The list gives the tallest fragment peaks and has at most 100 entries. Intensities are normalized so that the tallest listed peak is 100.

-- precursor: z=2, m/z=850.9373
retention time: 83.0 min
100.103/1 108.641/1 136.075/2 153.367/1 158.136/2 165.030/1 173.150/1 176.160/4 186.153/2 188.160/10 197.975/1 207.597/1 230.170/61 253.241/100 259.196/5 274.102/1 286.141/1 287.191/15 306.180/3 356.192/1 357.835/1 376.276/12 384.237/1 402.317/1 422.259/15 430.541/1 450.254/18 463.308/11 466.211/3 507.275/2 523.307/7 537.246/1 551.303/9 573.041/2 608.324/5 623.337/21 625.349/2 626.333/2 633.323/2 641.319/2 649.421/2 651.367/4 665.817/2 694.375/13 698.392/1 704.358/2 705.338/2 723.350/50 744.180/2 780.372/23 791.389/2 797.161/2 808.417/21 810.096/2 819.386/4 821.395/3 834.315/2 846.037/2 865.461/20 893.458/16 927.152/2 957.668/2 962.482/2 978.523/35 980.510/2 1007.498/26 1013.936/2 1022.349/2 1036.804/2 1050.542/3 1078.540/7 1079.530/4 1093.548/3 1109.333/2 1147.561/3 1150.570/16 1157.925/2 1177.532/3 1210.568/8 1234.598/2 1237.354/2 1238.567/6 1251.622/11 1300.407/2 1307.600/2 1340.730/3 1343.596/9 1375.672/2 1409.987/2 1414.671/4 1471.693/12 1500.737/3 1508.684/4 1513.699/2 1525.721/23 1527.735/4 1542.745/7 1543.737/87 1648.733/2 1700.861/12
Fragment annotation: 230.170 [whole tag], 723.350 [b5], 978.523 [y7], 1007.498 [b8], 780.372 [b6], 623.337 [y3], 808.417 [y5], 865.461 [a7], 450.254 [b2], 1150.570 [y9], 893.458 [b7], 422.259 [a2], 287.191 [b1], 694.375 [y4], 1700.861 [prec], 376.276 [y1], 1251.622 [y10], 463.308 [y2], 551.303 [b3], 1210.568 [a10], 523.307 [a3], 1078.540 [b9], 1238.567 [b10], 608.324 [b4], 259.196 [a1], 1414.671 [y11], 1050.542 [a9], 1093.548 [y8], 705.338 [b5-H2O], 1234.598 [y10-NH3], 791.389 [y5-NH3], 136.075 [imm Y], 286.141 [DGI internal], 356.192 [GINA internal], 274.102 [TGD internal]
Possible peptides:
1. (+229.16)-GYTGDGINAC(+57.02)SK(+229.16) (prob. 99%)
Calculated mass: 1699.8605 Da | Error: -0.3 ppm | Explained intensity: 56% | Bond coverage: 11 of 11 | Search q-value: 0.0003 | Protein match: Uncharacterized protein (MGAL_10B087351, A0A8B6F008) | Location: 136-147 | Organism: Mytilus galloprovincialis | Precursor neutral mass: 1699.860 Da

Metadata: Organism: Mytilus galloprovincialis. Experimental condition: run type: fraction series; material: gills; mixed conditions: control, solvent control (acetone) and TDCPP 10 µg/L at 7 and 28 days; extract: high pH reversed-phase peptide fraction; fraction: fraction 4. enzyme=trypsin. The peptides were measured on LTQ Orbitrap Elite.